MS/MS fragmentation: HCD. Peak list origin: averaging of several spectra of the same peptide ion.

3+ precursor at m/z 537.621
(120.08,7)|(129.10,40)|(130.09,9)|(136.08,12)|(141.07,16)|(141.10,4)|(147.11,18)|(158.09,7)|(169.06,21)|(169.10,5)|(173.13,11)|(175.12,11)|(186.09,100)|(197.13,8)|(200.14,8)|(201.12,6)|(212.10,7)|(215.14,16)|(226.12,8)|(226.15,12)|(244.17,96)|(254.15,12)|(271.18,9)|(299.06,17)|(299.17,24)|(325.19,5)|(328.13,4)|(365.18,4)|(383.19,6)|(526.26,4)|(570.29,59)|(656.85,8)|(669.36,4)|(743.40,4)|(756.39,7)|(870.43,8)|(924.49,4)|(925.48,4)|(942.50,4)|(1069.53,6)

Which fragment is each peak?
y1 147.11; y2 244.17; y5 570.29; y6 669.36; y7 756.39; y8 870.43; y12++ 656.85; b2 186.09; b3 299.17; b9 942.50; y1-H2O 129.10; y1-NH3 130.09; y2-H2O 226.15; b2-NH3 169.06; b4-NH3 383.19; b9-H2O 924.49; b9-NH3 925.48; a2 158.09; a3 271.18; TV-CO internal 173.13; VP internal 197.13; TV internal 201.12; PN internal 212.10; IT internal 215.14

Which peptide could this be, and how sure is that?
ANITVNKNSVPNDPK (confidence 99%)

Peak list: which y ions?
y1, y2, y5, y6, y7, y8 and y12.

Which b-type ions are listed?
b2, b3 and b9.

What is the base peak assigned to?
That's b2 at m/z 186.09, in other words the first 2 residues (AN), charge 1+.